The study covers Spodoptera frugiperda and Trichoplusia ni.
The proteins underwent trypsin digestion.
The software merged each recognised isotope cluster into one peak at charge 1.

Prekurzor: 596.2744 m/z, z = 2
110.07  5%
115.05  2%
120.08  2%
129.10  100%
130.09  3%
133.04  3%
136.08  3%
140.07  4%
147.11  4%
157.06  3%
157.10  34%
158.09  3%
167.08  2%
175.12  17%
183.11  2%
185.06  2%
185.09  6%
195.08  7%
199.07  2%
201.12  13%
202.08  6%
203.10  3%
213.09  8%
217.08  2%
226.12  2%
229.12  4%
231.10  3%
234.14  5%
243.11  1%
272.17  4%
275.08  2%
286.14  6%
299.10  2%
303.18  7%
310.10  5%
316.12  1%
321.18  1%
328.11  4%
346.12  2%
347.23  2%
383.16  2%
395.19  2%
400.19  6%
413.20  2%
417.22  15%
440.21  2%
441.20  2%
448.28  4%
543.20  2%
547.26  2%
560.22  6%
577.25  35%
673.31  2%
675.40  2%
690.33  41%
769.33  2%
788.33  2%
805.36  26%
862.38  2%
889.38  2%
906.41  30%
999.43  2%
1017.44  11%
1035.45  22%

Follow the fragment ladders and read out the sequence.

The precursor appears at m/z 596.2744 with charge 2+; its neutral mass is 1190.534 Da.

From the C-terminus, the y series, with water plus one proton (19.018) as its origin:
y1 175.12: +156.10 = R
y2 303.18: +128.06 = Q
y3 417.22: +114.04 = N
y4 577.25: +160.03 = C(+57.02)
y5 690.33: +113.08 = L/I
y6 805.36: +115.03 = D
y7 906.41: +101.05 = T
y8 1035.45: +129.04 = E
MH+ exceeds the last y ion by 156.09, corresponding to tentatively R, or G + V, order unknown

b ions read from the N-terminal end; the starting point is a proton (1.007):
b? 157.10: +156.09 = tentatively R, or G + V, order unknown
b? 1017.44: +860.34 = residues left unassigned
From the last b ion up to MH+ less water: 156.09 = R

That gives (156.09 Da)ETDLC(cam)NQR; these steps do not settle the rest. L stands for leucine or isoleucine, which have the same mass.

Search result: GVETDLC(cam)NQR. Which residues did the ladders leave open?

156.09 = GV (calculated 156.090)
The whole peptide comes to 1190.535 Da, against 1190.534 measured.

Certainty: confident
Fragment matches: {"129.10": "a2", "133.04": "Imm-C(cam)", "157.10": "b2", "158.09": "y1-17", "175.12": "y1", "199.07": "internal TD-18", "201.12": "internal VE-28", "203.10": "internal ET-28", "213.09": "internal ET-18", "217.08": "internal TD", "229.12": "internal VE", "231.10": "internal ET", "243.11": "internal NQ", "275.08": "internal C(cam)N", "303.18": "y2", "328.11": "internal ETD-18", "346.12": "internal ETD", "400.19": "y3-17", "417.22": "y3", "560.22": "y4-17", "577.25": "y4", "673.31": "y5-17", "690.33": "y5", "788.33": "y6-17", "805.36": "y6", "906.41": "y7", "999.43": "b9-18", "1017.44": "b9", "1035.45": "y8"}